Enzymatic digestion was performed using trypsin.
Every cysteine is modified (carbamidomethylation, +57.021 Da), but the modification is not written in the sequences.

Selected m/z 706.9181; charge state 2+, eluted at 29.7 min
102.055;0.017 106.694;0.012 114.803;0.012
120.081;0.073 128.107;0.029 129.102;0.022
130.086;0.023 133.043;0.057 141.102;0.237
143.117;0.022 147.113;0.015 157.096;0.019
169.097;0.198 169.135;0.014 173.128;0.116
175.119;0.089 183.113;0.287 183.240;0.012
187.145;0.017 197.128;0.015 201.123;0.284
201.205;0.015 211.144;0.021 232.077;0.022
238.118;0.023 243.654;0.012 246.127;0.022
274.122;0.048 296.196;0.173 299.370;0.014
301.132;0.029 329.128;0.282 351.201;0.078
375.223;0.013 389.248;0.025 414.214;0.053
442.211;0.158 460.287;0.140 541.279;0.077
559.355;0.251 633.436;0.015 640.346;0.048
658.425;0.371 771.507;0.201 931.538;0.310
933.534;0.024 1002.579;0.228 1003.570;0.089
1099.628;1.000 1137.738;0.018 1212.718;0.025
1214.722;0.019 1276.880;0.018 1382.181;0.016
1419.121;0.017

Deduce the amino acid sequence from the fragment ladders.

Precursor m/z 706.9181 at 2+ works out to 1411.822 Da neutral mass.

The y series goes from the C-terminus, and its starting value is water plus a proton (19.018):
y1 175.119: +156.101 = R
y3 389.248: +214.129 = a gap (could be L/I + T, in either order)
y4 460.287: +71.039 = A
y5 559.355: +99.068 = V
y6 658.425: +99.070 = V
y7 771.507: +113.082 = L/I
y8 931.538: +160.031 = C(+57.02)
y9 1002.579: +71.041 = A
y10 1099.628: +97.049 = P
y11 1212.718: +113.090 = L/I
Beyond the last y ion, up to the whole peptide (MH+): 200.11 = a gap (could be L/I + S, or T + V, in either order)

Sequence with mass gaps: (200.11 Da)LPACLVVA(214.129 Da)R. I and L are not distinguished.

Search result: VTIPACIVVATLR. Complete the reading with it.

VT weighs 200.116, for the gap of 200.11.
TL weighs 214.132, for the gap of 214.129.
The peptide's calculated mass is 1411.822 Da.

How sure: confident, 99%
Labelled peaks: 133.043: imm C(cam), 141.102: internal PA-CO, 169.097: internal PA, 173.128: a2, 175.119: y1, 183.113: b2-H2O, 201.123: b2, 211.144: internal IP, 232.077: internal AC, 246.127: internal CI-CO, 274.122: internal CI, 296.196: b3-H2O, 329.128: internal PAC, 389.248: y3, 442.211: internal IPAC, 460.287: y4, 541.279: internal PACIV, 559.355: y5, 640.346: internal PACIVV, 658.425: y6, 771.507: y7, 931.538: y8, 1002.579: y9, 1003.570: y9 isotope, 1099.628: y10, 1212.718: y11